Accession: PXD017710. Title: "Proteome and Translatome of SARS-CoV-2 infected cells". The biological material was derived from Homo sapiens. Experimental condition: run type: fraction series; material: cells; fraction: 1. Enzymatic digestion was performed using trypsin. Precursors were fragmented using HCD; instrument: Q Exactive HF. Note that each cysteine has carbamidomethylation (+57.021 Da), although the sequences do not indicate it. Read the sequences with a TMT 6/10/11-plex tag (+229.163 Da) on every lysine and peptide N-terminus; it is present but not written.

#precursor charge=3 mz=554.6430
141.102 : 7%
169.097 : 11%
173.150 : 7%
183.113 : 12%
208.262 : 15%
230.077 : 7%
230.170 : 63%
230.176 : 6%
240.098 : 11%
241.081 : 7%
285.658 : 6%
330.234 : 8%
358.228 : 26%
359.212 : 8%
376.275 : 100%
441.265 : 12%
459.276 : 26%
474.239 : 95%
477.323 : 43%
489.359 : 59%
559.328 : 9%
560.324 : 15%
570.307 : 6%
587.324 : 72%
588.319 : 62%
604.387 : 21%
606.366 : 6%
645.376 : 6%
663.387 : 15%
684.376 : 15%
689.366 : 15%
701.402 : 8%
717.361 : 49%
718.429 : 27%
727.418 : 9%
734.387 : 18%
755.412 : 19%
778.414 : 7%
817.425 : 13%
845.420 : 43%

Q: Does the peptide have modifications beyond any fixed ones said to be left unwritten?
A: None to report.

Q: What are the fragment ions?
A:
- 230.08: int ND
- 230.17: cleaved tag
- 330.23: a1
- 358.23: b1
- 376.28: y1
- 441.27: b2-H2O
- 459.28: b2
- 489.36: y2
- 560.32: a3
- 570.31: b3-H2O
- 588.32: b3
- 604.39: y3
- 689.37: a4
- 701.40: y4-NH3
- 717.36: b4
- 718.43: y4
- 817.43: a5
- 845.42: b5

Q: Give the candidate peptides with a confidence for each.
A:
1. QTEEQVNDLK (0.99)

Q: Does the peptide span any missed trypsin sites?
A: There are none.

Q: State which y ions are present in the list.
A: y1, y2, y3 and y4.

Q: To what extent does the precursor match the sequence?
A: The calculated m/z equals 554.6419; accordingly, the error equals +2.0 ppm.